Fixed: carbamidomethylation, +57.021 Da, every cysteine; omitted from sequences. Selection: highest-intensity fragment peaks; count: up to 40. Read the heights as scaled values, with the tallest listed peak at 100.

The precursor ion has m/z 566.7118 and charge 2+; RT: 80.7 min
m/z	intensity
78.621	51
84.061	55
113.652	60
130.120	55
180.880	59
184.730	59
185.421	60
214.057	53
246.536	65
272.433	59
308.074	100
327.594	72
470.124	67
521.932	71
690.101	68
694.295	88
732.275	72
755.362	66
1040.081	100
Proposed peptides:
1. M[Oxidation]CMVEM[Oxidation]DGK | 0.80
2. M[Oxidation]CM[Oxidation]VEMDGK | 0.10
These differ only in where the modification sits.
Measured neutral mass: 1131.409 Da
Matched peaks under the best match: 308.074: b(2); 694.295: y(6)

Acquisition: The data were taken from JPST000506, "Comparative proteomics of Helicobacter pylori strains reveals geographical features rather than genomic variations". Sample details: organism: Helicobacter pylori. Enzyme used for proteolysis: trypsin.